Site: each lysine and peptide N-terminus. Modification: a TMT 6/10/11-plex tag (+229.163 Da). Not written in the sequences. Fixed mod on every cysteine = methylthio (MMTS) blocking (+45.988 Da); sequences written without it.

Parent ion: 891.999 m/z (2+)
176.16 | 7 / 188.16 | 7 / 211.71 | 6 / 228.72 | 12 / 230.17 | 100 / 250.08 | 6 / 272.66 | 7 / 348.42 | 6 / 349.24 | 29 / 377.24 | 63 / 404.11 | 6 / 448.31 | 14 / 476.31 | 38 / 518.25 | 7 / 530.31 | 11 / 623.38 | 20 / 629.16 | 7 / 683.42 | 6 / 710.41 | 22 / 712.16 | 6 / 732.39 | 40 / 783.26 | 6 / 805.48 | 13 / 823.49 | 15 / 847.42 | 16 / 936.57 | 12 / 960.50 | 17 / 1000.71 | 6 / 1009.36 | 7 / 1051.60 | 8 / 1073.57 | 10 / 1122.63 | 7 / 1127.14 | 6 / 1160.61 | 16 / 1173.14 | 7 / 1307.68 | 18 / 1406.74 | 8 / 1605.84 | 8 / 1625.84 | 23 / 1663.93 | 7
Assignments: y3 +N[Ammonia-loss]GK at 530.31, y5 +AM at 732.39, y6 +D at 847.42, y7 +L at 960.50, y8 +L at 1073.57, y9 +S at 1160.61, y10 +F at 1307.68, y11 +V at 1406.74, b1 +F at 377.24, b2 +V at 476.31, b3 +F at 623.38, b4 +S at 710.41, b5 +L at 823.49, b6 +L at 936.57, b7 +D at 1051.60, b8 +A at 1122.63, b5-H2O at 805.48, a1 at 349.24, a2 at 448.31, intact tag at 230.17
Call: FVFSLLDAMN[Ammonia-loss]GK
Certainty: leaning, 70%
Precursor neutral mass: 1781.983 Da

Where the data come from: Origin (species): Oryctolagus cuniculus. Proteins were digested with trypsin. Acquired on Q Exactive with HCD.